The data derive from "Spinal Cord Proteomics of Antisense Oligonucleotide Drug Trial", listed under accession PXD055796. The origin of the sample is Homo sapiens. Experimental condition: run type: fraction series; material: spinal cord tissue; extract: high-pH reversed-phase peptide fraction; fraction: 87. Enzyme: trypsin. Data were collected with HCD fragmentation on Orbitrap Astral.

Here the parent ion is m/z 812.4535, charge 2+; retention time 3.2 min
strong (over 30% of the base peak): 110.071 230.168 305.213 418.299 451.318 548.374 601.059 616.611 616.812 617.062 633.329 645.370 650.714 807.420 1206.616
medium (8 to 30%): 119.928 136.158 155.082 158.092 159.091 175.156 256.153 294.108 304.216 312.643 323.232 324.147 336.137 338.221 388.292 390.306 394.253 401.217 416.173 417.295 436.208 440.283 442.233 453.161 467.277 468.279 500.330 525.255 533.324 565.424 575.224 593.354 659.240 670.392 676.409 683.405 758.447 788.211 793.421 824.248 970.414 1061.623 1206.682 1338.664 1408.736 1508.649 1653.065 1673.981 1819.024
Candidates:
  (tmtpro)-IPC(cam)NSAEPK(tmtpro) | probable
Chemical formula: C58[13C]14H120N14[15N]4O21S
Theoretical neutral mass: 1622.8947 Da
Backbone bonds with an ion: 3 of 8
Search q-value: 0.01
Source protein: Chromosome alignment-maintaining phosphoprotein 1 (CHAMP1, Q96JM3)
Measured neutral mass: 1622.892 Da
Stretches of unproven order: P2-E7
Fragment annotation: 305.213 -> whole tag | 390.306 -> a1 | 418.299 -> b1 | 451.318 -> y1 | 548.374 -> y2 | 1206.616 -> y8